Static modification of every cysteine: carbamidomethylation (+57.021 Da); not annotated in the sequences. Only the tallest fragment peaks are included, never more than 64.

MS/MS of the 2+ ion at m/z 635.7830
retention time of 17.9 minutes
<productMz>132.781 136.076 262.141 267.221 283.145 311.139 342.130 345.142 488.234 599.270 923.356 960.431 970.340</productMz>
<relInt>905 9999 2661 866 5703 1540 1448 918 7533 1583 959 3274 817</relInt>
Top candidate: FYTNEQPEDK - probable, 90%
PTMs: none; Theoretical neutral mass: 1269.5513 Da; Precursor error: +0.1 ppm; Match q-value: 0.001; Precursor neutral mass: 1269.551 Da; Order not shown by the fragments: F1-Y2, T3-Q6, P7-E8, D9-K10
Fragment annotation: 136.076 = imm Y | 262.141 = y2 | 283.145 = a2 | 311.139 = b2 | 342.130 = internal PED | 345.142 = internal TNE | 488.234 = y4 | 599.270 = y5-NH3 | 960.431 = y8

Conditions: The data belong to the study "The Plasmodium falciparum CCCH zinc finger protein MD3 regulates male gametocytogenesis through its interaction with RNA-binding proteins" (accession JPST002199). Recorded for this sample: organism: Plasmodium falciparum. The sample was digested using trypsin. Fragmentation used: HCD.